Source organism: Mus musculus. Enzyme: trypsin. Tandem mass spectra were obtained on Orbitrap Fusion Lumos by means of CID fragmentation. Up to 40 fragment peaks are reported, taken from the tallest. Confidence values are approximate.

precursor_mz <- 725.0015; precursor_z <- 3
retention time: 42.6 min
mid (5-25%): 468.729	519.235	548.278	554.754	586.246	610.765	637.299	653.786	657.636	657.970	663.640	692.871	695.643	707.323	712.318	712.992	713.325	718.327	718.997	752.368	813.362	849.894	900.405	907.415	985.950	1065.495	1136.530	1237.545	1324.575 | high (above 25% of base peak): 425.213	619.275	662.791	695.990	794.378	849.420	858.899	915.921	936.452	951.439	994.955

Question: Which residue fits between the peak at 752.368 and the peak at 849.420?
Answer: The residue matching the gap of 97.052 is proline (P), residue mass 97.053.

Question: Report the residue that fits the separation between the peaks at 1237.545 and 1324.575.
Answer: The gap comes to 87.030. The residue that fits is serine (S), residue mass 87.032.

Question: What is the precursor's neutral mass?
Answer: (m/z − 1.00728) × 3 = 2171.983 Da.

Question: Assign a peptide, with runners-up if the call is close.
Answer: SPSANENSLHAESPGFSQASR, probability 99%

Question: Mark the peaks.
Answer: y8^2 = 425.213, y9^2 = 468.729, b10^2 = 519.235, y5 = 548.278, b11^2 = 554.754, b6 = 586.246, b12-NH3^2 = 610.765, b12^2 = 619.275, y12^2 = 637.299, b13-H2O^2 = 653.786, b13^2 = 662.791, y19^3 = 663.640, y20^3 = 695.990, prec-H2O^3 = 718.997, y7 = 752.368, y15^2 = 794.378, b16^2 = 813.362, y8 = 849.420, y16-H2O^2 = 849.894, y16^2 = 858.899, b9 = 900.405, y17-NH3^2 = 907.415, y17^2 = 915.921, y9 = 936.452, y18^2 = 951.439, y19-H2O^2 = 985.950, y19^2 = 994.955, y10 = 1065.495, y11 = 1136.530, b12 = 1237.545, b13 = 1324.575